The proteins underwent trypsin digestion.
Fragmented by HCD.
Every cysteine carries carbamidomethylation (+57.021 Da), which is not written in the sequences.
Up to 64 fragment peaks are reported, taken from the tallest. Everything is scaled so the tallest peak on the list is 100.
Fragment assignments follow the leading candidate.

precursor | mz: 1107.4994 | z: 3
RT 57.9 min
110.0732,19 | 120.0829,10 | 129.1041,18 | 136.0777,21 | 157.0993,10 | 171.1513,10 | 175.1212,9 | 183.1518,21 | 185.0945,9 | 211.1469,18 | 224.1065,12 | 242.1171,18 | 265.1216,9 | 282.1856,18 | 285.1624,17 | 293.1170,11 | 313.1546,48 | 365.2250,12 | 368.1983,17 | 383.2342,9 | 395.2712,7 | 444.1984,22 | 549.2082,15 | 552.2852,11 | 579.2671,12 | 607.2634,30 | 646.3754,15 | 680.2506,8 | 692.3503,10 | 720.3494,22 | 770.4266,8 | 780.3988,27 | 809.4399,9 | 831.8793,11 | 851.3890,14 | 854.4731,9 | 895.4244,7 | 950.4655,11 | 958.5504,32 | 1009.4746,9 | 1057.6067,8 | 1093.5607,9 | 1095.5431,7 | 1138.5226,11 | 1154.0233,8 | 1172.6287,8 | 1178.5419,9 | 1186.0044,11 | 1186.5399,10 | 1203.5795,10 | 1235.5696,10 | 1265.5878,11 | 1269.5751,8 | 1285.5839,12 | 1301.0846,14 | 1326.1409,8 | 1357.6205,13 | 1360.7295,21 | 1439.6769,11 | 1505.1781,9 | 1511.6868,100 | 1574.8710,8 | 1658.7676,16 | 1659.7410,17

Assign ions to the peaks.
immonium H 110.0732; immonium F 120.0829; immonium Y 136.0777; a2 157.0993; y1 175.1212; b2 185.0945; b3-18 224.1065; b3 242.1171; b4 313.1546; b5 444.1984; y4 552.2852; a6 579.2671; b6 607.2634; a7 692.3503; b7 720.3494; y6 780.3988; b15^2+ 831.8793; b8 851.3890; y7 895.4244; b9 950.4655; y8 1009.4746; y9 1138.5226; y20^2+ 1235.5696; y10 1285.5839; y21^2+ 1301.0846; y22^2+ 1357.6205; y12 1511.6868; y13 1658.7676

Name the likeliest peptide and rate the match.
PSGAMYLMVGIEM[Oxidation]EHFPEFENDVEFTER, near certain, 99%

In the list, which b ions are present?
b2, b3, b4, b5, b6, b7, b8, b9 and b15.